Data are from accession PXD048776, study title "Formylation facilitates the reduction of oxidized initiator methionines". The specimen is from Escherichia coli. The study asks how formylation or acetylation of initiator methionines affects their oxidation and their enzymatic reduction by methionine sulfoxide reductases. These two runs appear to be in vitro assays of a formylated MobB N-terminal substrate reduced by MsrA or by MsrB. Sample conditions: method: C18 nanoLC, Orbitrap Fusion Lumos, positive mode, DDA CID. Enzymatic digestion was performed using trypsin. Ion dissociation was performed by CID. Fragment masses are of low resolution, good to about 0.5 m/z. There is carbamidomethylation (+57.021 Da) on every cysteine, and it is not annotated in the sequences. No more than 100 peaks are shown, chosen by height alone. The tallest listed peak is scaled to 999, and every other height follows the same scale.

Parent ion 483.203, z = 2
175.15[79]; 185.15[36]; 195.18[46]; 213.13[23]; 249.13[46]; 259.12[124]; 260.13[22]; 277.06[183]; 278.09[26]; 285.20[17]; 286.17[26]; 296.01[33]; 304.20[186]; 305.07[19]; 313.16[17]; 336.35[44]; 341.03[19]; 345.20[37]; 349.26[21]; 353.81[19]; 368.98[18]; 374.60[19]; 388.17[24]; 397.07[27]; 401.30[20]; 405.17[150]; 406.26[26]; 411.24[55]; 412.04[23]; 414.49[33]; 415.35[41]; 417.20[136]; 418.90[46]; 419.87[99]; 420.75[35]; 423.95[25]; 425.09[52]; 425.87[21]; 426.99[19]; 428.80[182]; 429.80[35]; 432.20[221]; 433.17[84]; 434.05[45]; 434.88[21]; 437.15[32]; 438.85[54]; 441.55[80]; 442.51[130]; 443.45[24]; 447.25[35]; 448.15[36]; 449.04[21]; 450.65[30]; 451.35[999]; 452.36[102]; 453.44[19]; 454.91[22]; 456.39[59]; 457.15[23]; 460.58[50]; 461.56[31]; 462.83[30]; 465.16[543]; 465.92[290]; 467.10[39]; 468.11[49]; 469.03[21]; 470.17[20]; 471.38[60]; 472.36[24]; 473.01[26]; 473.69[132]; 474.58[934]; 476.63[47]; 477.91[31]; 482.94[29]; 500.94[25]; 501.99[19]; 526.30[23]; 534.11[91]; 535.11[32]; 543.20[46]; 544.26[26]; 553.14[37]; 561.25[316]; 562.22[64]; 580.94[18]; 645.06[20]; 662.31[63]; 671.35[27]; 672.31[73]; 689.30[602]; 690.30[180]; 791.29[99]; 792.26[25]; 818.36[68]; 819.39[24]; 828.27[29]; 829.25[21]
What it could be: {"M(+15.99)EQEQER": "99%"}
Mods: oxidation on M1
Molecular formula: C36H60N12O17S
Calculated monoisotopic mass: 964.3920 Da
Bond coverage: 6 of 6
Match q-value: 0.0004
Protein: Elongation factor G (fusA, P0A6N0)
Location: 53-59
Neutral mass: 964.391 Da
Cleavage: one end was not made by the enzyme
Order taken from the database: none
Identified fragments:
y1+	175.15
y2+	304.20
y3+	432.20
y4+	561.25
y5+	689.30
y6+	818.36
b2+	277.06
b3+	405.17
b4+	534.11
b5+	662.31
b6+	791.29
y2-H2O+	286.17
y4-H2O+	543.20
y5-H2O+	671.35
y5-NH3+	672.31
b2-H2O+	259.12
b3-NH3+	388.17
a2+	249.13
precursor-H2O++	474.58
b3+ isotope	406.26
y3+ isotope	433.17
b4+ isotope	535.11
y4+ isotope	562.22
y5+ isotope	690.30
b6+ isotope	792.26
y6+ isotope	819.39